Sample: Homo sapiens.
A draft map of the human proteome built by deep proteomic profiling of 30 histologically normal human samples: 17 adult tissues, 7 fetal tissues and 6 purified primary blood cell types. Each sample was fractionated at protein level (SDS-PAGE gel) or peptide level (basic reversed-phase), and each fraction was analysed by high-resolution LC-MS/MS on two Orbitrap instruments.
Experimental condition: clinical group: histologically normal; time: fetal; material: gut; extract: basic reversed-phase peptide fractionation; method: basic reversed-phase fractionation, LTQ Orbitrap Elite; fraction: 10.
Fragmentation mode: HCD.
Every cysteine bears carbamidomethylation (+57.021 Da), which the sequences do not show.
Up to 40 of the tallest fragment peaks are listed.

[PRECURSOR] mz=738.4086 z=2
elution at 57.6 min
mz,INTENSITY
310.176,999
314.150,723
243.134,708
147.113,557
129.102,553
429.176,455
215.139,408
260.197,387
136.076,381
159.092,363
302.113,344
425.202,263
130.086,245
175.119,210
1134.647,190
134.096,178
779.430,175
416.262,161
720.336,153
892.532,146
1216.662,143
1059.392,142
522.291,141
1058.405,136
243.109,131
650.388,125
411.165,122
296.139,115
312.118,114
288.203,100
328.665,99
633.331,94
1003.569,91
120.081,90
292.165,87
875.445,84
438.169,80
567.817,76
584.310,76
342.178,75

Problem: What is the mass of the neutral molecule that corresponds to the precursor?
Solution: The value is 1474.803 Da, the product of (m/z − 1.00728) and 2.

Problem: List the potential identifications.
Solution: LEVNQLEKFDIK
Assignment confidence: very strong

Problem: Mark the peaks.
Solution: 120.081 -> imm F; 129.102 -> y1-H2O; 130.086 -> y1-NH3; 147.113 -> y1; 215.139 -> a2; 243.134 -> b2; 260.197 -> y2; 342.178 -> internal VNQ; 522.291 -> y4; 567.817 -> y9++; 584.310 -> b5; 650.388 -> y5; 779.430 -> y6; 1216.662 -> y10-NH3

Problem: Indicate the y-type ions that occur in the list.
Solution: y1, y2, y4, y5, y6 and y9.

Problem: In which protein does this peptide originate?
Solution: Lumican (LUM, P51884), residues 281 to 292.

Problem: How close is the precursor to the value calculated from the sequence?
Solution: Taking 738.4088 as the calculated m/z, the error equals -0.3 ppm.

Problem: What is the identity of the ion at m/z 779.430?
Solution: m/z 779.430 is labelled y6, which refers to the last 6 residues (EKFDIK), charge 1+.